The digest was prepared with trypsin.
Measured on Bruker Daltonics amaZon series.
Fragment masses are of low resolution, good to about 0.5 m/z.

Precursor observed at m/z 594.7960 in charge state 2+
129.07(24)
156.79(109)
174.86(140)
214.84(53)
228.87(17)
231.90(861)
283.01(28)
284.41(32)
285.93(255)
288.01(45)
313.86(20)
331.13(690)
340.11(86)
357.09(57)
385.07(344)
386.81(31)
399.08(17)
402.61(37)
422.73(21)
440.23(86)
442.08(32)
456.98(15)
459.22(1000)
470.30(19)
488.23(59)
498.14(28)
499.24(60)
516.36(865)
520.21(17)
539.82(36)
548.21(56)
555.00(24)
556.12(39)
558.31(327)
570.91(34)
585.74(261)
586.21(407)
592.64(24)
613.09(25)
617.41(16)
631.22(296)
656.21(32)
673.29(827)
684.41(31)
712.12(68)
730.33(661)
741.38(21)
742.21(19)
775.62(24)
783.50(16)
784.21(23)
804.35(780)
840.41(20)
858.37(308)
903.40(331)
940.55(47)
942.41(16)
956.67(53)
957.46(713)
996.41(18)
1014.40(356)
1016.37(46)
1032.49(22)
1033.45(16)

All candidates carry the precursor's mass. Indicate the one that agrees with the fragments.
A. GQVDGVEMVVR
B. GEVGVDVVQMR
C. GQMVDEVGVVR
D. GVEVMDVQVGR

D - GVEVMDVQVGR. The number of matched b and y ions is 4 for A, 6 for B, 3 for C and 19 for D.

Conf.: secure, 99%
Interpreted peaks: 174.86 -> y1, 231.90 -> y2, 331.13 -> y3, 459.22 -> y4, 558.31 -> y5, 673.29 -> y6, 804.35 -> y7, 402.61 -> y7++, 903.40 -> y8, 1032.49 -> y9, 285.93 -> b3, 385.07 -> b4, 631.22 -> b6, 730.33 -> b7, 858.37 -> b8, 957.46 -> b9, 1014.40 -> b10, 442.08 -> y4-NH3, 656.21 -> y6-NH3, 498.14 -> b5-H2O, 996.41 -> b10-H2O, 129.07 -> a2, 357.09 -> a4, 488.23 -> a5, 586.21 -> p-H2O++, 1033.45 -> y9 13C